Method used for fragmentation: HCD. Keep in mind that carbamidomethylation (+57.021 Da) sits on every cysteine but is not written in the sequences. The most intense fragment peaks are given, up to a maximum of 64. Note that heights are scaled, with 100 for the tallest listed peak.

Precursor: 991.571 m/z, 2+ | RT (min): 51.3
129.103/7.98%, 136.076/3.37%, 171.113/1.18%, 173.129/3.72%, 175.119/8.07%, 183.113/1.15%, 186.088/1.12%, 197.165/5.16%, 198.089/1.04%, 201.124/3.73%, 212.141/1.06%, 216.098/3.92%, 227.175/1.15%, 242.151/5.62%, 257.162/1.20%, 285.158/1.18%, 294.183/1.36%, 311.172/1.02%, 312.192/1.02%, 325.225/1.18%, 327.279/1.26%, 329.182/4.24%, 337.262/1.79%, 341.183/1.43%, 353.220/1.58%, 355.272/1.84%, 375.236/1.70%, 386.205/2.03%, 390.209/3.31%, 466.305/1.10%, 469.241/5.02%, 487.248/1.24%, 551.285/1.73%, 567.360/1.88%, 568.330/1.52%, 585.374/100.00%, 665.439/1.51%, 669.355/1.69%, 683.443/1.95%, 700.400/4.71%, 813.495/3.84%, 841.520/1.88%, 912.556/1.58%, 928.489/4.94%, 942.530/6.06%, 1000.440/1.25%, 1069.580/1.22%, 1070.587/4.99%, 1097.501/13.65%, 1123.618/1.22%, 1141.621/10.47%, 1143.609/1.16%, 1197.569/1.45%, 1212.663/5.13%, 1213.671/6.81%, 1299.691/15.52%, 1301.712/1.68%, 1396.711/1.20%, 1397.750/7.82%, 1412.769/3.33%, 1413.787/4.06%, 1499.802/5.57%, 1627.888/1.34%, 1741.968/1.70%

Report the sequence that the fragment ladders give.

Neutral precursor mass: 1981.127 Da, from m/z 991.571 at charge 2+.

Start at 19.018 (water plus a proton) and follow the y series from the C-terminus:
y1 175.119: +156.101 = R
y3 375.236: +200.117 = a gap consistent with L/I + S, or T + V
y5 585.374: +210.138 = a gap consistent with L/I + P
y6 700.400: +115.026 = D
y7 813.495: +113.095 = L/I
y8 942.530: +129.035 = E
y9 1070.587: +128.057 = Q
y10 1141.621: +71.034 = A
y11 1212.663: +71.042 = A
y12 1299.691: +87.028 = S
y13 1412.769: +113.078 = L/I
y14 1499.802: +87.033 = S
How far from the last y ion to MH+? 482.33 = a gap of unknown composition

From the N-terminus, the b series, with one proton (1.007) as its origin:
b? 355.272: +354.265 = a gap of unknown composition
b? 683.443: +328.171 = a gap of unknown composition
b? 841.520: +158.077 = a gap consistent with A + S, or G + T
b? 912.556: +71.036 = A
b? 1397.750: +485.194 = a gap of unknown composition

The complement of y 1499.802 lies 128.07 from b 355.272: Q

These steps get as far as <gap 354.265>QSLSAAQELD<gap 210.138><gap 200.117>R, leaving the gaps open. Read L as L or I.

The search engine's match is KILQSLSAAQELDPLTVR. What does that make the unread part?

Gap 354.265 -> KIL (354.263)
Gap 210.138 -> PL (210.137)
Gap 200.117 -> TV (200.116)
Total: 1981.121 Da calculated, 1981.127 Da from the precursor.

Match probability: 99%
Labelled peaks: 173.129 -> SL-CO internal; 175.119 -> y1; 183.113 -> SL-H2O internal; 198.089 -> QS-H2O internal; 201.124 -> SL internal; 216.098 -> QS internal; 227.175 -> IL internal; 242.151 -> LQ internal; 257.162 -> y2-NH3; 294.183 -> PLT-H2O internal; 311.172 -> LQS-H2O internal; 312.192 -> PLT internal; 327.279 -> a3; 329.182 -> LQS internal; 337.262 -> b3-H2O; 355.272 -> b3; 375.236 -> y3; 466.305 -> b4-NH3; 567.360 -> y5-H2O; 585.374 -> y5; 665.439 -> b6-H2O; 683.443 -> b6; 700.400 -> y6; 813.495 -> y7; 841.520 -> b8; 912.556 -> b9; 942.530 -> y8; 1070.587 -> y9; 1123.618 -> y10-H2O; 1141.621 -> y10; 1212.663 -> y11; 1213.671 -> y11 iso1; 1299.691 -> y12; 1397.750 -> b13; 1412.769 -> y13; 1499.802 -> y14; 1627.888 -> y15